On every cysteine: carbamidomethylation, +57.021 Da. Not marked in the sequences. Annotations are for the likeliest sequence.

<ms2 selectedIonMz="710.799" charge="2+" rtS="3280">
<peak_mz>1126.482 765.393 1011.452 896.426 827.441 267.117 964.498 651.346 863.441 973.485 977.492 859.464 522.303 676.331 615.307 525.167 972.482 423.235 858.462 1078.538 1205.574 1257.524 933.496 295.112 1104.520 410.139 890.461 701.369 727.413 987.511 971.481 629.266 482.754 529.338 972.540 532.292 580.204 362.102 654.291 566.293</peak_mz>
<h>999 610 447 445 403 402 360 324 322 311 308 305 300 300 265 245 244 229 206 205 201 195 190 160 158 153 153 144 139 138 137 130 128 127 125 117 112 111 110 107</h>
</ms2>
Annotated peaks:
- 267.117: a2
- 295.112: b2
- 362.102: internal-MDD
- 410.139: b3
- 423.235: y3
- 522.303: y4
- 525.167: b4
- 629.266: y10^2
- 651.346: y5
- 765.393: y6
- 896.426: y7
- 1011.452: y8
- 1126.482: y9
- 1257.524: y10
Likeliest peptide: YMDDMNEVFTR
P(correct): 0.99
Formula: C60H89N15O21S2
Bond coverage: 8 of 10
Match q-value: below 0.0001
Neutral mass: 1419.583 Da
Order not shown by the fragments: F9-R11

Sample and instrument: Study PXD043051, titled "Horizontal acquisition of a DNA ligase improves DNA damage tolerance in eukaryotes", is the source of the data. The biological material was derived from Adineta vaga. The sample: material: whole animal soluble protein extract. Enzymatic digestion was performed using trypsin. MS instrument: timsTOF Pro.